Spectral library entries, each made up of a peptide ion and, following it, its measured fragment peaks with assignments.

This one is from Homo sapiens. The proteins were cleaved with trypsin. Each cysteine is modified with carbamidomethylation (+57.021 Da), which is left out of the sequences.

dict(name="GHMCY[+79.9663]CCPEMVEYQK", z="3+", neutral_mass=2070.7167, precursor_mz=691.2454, msms=[(344.157,189),(361.160,154),(365.101,165,"b(5)++"),(399.604,173),(408.126,167),(434.114,170),(436.186,155),(440.252,158),(450.394,160),(453.623,221),(466.125,170),(479.627,151),(486.162,230,"b(4)+"),(502.113,162),(503.233,170,"y(8)-H2O++"),(511.125,151),(511.133,167),(512.245,746,"y(8)++"),(512.747,817,"y(8)++ iso1"),(512.758,169),(518.704,189),(520.090,203),(525.127,296,"b(7)++"),(540.249,165),(558.479,181),(559.658,203),(561.854,161),(562.931,161),(567.283,236,"y(4)+"),(574.158,178),(583.753,176,"y(9)-NH3++"),(596.715,158),(609.874,165),(624.182,186),(625.176,270),(628.340,235),(631.899,238),(631.953,208),(638.176,317,"b(9)++"),(654.878,156),(658.564,213),(666.352,999,"y(5)+"),(672.781,219),(673.721,226),(680.205,158),(689.356,163),(703.699,394,"b(10)++"),(708.231,165),(717.598,201),(729.191,738,"b(5)+"),(730.184,239),(732.207,151),(797.384,682,"y(6)+"),(798.212,299),(809.241,194),(889.228,200,"b(6)+"),(889.329,157),(910.487,168),(926.424,504,"y(7)+"),(1023.483,986,"y(8)+"),(1023.515,296),(1049.249,743,"b(7)+"),(1052.249,246),(1218.550,167)])
P(correct): 0.99

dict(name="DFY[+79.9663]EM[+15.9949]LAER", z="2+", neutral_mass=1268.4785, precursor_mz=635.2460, msms=[(216.047,217),(235.105,241,"a(2)+"),(236.106,281),(245.093,249,"b(2)-H2O+"),(262.135,165),(304.166,164,"y(2)+"),(375.198,485,"y(3)+"),(385.214,272),(452.230,163),(488.284,649,"y(4)+"),(496.248,275),(502.107,236),(506.135,133,"b(3)+"),(506.143,213),(506.166,276),(506.201,221),(511.261,199),(520.124,136),(524.210,125),(526.174,248),(533.190,197),(535.619,173),(536.266,150),(538.667,301),(541.207,129),(562.744,221),(570.334,251),(577.738,320,"y(8)++"),(580.747,224),(586.760,502),(586.772,191),(587.288,489),(587.306,152),(614.329,173),(615.299,144),(618.317,145),(633.205,153,"int Y[+79.9663]EM[+15.9949]L"),(643.182,408),(656.210,198),(671.353,164),(684.244,169),(700.369,575,"y(6)-CH4SO+"),(701.359,144),(730.312,194),(731.329,197),(748.295,228),(764.350,327),(764.364,388,"y(6)+"),(765.175,155),(782.207,164,"b(5)+"),(791.299,140),(846.335,241),(856.331,152),(889.279,222),(895.301,140,"b(6)+"),(940.390,182),(943.387,278),(966.332,205,"b(7)+"),(990.379,156,"y(7)-NH3+"),(991.374,157,"y(7)-NH3+ iso1"),(1007.386,999,"y(7)+"),(1007.435,202),(1007.448,191),(1008.301,144)])
P(correct): 0.99